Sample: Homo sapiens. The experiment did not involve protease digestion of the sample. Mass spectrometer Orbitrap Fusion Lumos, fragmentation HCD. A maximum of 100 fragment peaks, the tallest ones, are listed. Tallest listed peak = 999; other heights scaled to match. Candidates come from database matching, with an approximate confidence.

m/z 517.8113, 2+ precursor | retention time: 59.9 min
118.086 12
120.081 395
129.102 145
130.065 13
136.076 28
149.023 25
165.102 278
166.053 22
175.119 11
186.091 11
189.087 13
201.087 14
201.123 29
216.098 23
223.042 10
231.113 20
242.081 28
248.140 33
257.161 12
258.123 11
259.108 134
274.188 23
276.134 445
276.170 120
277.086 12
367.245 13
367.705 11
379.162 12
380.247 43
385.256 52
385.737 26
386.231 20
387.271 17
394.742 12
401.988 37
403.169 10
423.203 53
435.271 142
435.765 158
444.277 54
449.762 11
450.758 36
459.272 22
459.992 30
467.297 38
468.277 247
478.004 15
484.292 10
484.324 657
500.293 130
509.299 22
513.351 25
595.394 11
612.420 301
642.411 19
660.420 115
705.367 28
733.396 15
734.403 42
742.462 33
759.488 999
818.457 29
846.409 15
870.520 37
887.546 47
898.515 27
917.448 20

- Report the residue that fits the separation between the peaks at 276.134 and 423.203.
  Taking the difference yields 147.069, in agreement with phenylalanine (F), residue mass 147.068.

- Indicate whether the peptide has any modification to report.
  None.

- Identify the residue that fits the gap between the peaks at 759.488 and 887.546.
  Measured gap 128.058 versus residue mass 128.059: a match to glutamine (Q).

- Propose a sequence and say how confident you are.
  FQFKPIRV 0.99

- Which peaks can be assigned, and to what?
  759.488 (y6) | 484.324 (y4) | 276.134 (b2) | 120.081 (imm(F)) | 612.420 (y5) | 435.765 (y7-NH3++) | 259.108 (b2-NH3) | 276.170 (internal FK) | 444.277 (y7++) | 423.203 (b3) | 887.546 (y7) | 380.247 (y6++) | 467.297 (y4-NH3) | 870.520 (y7-NH3) | 450.758 (b7-NH3++) | 742.462 (y6-NH3) | 248.140 (a2) | 274.188 (y2) | 459.272 (b7++) | 509.299 (p-NH3++) | 387.271 (y3) | 367.245 (internal PIR) | 118.086 (y1) | 257.161 (y2-NH3) | 595.394 (y5-NH3) | 258.123 (b2-H2O)

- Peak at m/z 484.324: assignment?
  The ion observed at m/z 484.324 is y4. It represents the last 4 residues (PIRV), charge 1+.